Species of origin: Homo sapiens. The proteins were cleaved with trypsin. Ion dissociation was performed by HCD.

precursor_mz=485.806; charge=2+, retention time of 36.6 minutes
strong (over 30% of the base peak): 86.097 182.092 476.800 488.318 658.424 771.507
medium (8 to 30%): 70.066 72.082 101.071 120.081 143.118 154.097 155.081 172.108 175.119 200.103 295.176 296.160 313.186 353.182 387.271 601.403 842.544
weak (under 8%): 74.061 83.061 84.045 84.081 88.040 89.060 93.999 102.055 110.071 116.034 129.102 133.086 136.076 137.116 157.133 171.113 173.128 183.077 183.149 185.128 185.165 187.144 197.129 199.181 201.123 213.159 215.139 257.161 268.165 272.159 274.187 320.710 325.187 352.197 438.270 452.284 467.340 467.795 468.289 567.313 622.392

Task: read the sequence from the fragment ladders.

For precursor m/z 485.806 and charge 2+: neutral mass 969.597 Da.

In the y series, reading runs from the C-terminus and begins at water plus a proton (19.018):
y1 175.119: +156.101 = R
y2 274.187: +99.068 = V
y3 387.271: +113.084 = L/I
y4 488.318: +101.047 = T
y5 601.403: +113.085 = L/I
y6 658.424: +57.021 = G
y7 771.507: +113.083 = L/I
y8 842.544: +71.037 = A
Remainder from the last y ion to MH+: 128.06 = Q

Start at 1.007 (a proton) and follow the b series from the N-terminus:
b2 200.103: +199.096 = a gap that could be A + Q
b3 313.186: +113.083 = L/I

The matched sequence, QALGITIVR, has a theoretical mass of 969.597 Da. The ladders do not distinguish L from I.

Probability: 99%
Peaks accounted for: 175.119 -> y1 | 274.187 -> y2 | 387.271 -> y3 | 488.318 -> y4 | 601.403 -> y5 | 658.424 -> y6 | 771.507 -> y7 | 842.544 -> y8 | 200.103 -> b2 | 313.186 -> b3 | 257.161 -> y2-NH3 | 320.710 -> y6-H2O²⁺ | 182.092 -> b2-H2O | 183.077 -> b2-NH3 | 295.176 -> b3-H2O | 296.160 -> b3-NH3 | 352.197 -> b4-H2O | 353.182 -> b4-NH3 | 567.313 -> b6-NH3 | 101.071 -> a1 | 172.108 -> a2 | 476.800 -> prec-H2O²⁺ | 143.118 -> internal LG-CO | 157.133 -> internal AL-CO | 171.113 -> internal LG | 185.128 -> internal AL | 185.165 -> internal IV-CO | 187.144 -> internal IT-CO | 197.129 -> internal IT-H2O | 213.159 -> internal IV | 215.139 -> internal IT | 272.159 -> internal GIT | 72.082 -> Imm-V | 74.061 -> Imm-T | 84.045 -> Imm-Q-NH3 | 86.097 -> Imm-L/I